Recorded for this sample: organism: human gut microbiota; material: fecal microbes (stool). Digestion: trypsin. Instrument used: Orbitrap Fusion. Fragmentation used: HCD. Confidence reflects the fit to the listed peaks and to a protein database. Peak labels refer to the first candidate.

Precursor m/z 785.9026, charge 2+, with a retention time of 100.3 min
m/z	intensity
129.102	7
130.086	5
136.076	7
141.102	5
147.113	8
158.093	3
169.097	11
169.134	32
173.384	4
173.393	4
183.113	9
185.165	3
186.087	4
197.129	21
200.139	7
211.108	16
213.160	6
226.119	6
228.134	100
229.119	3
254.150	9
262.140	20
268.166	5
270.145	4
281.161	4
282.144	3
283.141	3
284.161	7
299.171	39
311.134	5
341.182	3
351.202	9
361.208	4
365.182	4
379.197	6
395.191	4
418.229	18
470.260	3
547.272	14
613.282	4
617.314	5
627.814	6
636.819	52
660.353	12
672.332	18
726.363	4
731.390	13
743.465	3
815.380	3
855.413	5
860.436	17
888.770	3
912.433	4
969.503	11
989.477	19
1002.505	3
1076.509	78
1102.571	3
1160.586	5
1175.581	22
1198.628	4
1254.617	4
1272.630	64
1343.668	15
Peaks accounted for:
228.13	b2
1076.51	y10
1272.63	y12
636.82	y12^2+
299.17	b3
169.13	PV-CO internal
1175.58	y11
197.13	PV internal
262.14	y2
989.48	y9
418.23	y4
672.33	y13^2+
860.44	y8
211.11	b2-NH3
1343.67	y13
547.27	y5
731.39	y7
660.35	y6
169.10	AP internal
147.11	y1
284.16	PVS internal
200.14	a2
129.10	y1-H2O
627.81	y12-H2O^2+
379.20	b4-NH3
141.10	AP-CO internal
268.17	APV internal
130.09	y1-NH3
613.28	PVSEEA internal
1254.62	y12-H2O
281.16	b3-H2O
361.21	y3
186.09	NA internal
158.09	NA-CO internal
282.14	b3-NH3
283.14	NAP internal
Hits: {"LNAPVSEEALEGVDK": "very strong, 99%"}
Elemental formula: C67H111N17O26 | Precursor error: +1.3 ppm | Cleavages seen: 13 of 14 | Precursor neutral mass: 1569.791 Da | Order not fixed by the main ion series: L1-N2